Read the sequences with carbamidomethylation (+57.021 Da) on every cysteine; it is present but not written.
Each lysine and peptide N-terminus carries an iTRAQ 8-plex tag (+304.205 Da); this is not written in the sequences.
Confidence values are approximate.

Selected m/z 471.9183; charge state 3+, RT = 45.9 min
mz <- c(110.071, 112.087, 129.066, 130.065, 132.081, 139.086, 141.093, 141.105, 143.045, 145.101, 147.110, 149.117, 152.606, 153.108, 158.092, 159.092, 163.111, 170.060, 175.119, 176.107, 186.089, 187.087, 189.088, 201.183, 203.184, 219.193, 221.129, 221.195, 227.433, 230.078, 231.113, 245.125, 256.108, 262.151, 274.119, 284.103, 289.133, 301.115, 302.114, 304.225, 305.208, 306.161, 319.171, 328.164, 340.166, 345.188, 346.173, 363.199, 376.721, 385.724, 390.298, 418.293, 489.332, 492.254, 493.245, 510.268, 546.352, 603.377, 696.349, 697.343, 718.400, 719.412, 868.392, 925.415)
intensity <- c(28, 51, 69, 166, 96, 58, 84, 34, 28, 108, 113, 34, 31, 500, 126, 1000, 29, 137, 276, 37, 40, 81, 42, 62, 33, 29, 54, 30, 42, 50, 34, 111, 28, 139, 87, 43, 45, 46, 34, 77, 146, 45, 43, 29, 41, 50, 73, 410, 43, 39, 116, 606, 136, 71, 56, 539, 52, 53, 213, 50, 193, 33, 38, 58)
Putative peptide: LAGGDWFTSR (99%)
Modifications: only the fixed ones
Molecular formula: C57[13C]7H96N17[15N]O18
Calculated monoisotopic mass: 1412.7355 Da
Precursor mass error: -1.7 ppm
Matched intensity: 66%
Protein's organism: Capra hircus
Observed mass: 1412.733 Da
Residues whose order the peaks leave open: none
Explained peaks: 159.092 = imm W, 418.293 = b1, 510.268 = y4, 363.199 = y3, 175.119 = y1, 696.349 = y5, 718.400 = b5, 262.151 = y2, 489.332 = b2, 158.092 = y1-NH3, 390.298 = a1, 245.125 = y2-NH3, 274.119 = internal-DW-CO, 346.173 = y3-NH3, 492.254 = y4-H2O, 129.066 = internal-AG, 925.415 = y8, 493.245 = y4-NH3, 603.377 = b4, 546.352 = b3, 112.087 = imm R-NH3, 230.078 = internal-GGD, 345.188 = y3-H2O, 301.115 = internal-AGGD, 189.088 = internal-TS, 340.166 = y5-NH3²⁺, 186.089 = internal-AGG, 868.392 = y7, 302.114 = internal-DW

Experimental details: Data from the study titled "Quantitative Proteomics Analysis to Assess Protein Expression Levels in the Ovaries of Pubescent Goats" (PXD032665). Taxonomy: Capra hircus. The sample: strain: Anhui white goat; material: ovary; itraq mix: prepubertal and pubertal ovaries. Protease for the digest: trypsin. The spectra were recorded on Q Exactive HF.